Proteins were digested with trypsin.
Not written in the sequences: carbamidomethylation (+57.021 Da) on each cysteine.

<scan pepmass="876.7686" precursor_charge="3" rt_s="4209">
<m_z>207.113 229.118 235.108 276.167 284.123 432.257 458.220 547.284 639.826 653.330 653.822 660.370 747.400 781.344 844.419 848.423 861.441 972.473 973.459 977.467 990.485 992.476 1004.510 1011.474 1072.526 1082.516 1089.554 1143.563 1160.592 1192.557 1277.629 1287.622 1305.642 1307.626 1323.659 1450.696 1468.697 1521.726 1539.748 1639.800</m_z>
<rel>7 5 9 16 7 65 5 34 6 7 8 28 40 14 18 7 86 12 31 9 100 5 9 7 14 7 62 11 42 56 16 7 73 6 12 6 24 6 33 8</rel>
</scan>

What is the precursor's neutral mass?
2627.284 Da, calculated as (m/z − 1.00728) × 3.

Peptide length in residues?
26 residues in total.

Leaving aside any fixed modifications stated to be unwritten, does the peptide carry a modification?
Yes. To report: deamidation on N1.

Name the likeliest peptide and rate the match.
1. N(deam)SVGVGEHPVTGGIYAVENSIDGVTR (98%)

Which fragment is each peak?
207.113 = int. YA-CO, 229.118 = int. VE, 235.108 = int. YA, 276.167 = y2, 284.123 = b3-H2O, 432.257 = y4, 458.220 = b5, 547.284 = y5, 653.330 = b14²⁺, 653.822 = y12-NH3²⁺, 660.370 = y6, 747.400 = y7, 781.344 = b8, 844.419 = y8-NH3, 861.441 = y8, 972.473 = y9-H2O, 973.459 = y9-NH3, 977.467 = b10, 990.485 = y9, 1072.526 = y10-NH3, 1089.554 = y10, 1143.563 = y11-NH3, 1160.592 = y11, 1192.557 = b13, 1287.622 = b14-H2O, 1305.642 = b14, 1323.659 = y12, 1450.696 = b15-H2O, 1468.697 = b15, 1521.726 = b16-H2O, 1539.748 = b16

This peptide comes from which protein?
Pyrroloquinoline quinone-dependent pyranose dehydrogenase beta-propeller domain-containing protein (SMACR_09305, A0A8S8ZWW0), residues 217 to 242.

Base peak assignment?
It is y9 at m/z 990.485: the last 9 residues (ENSIDGVTR), charge 1+.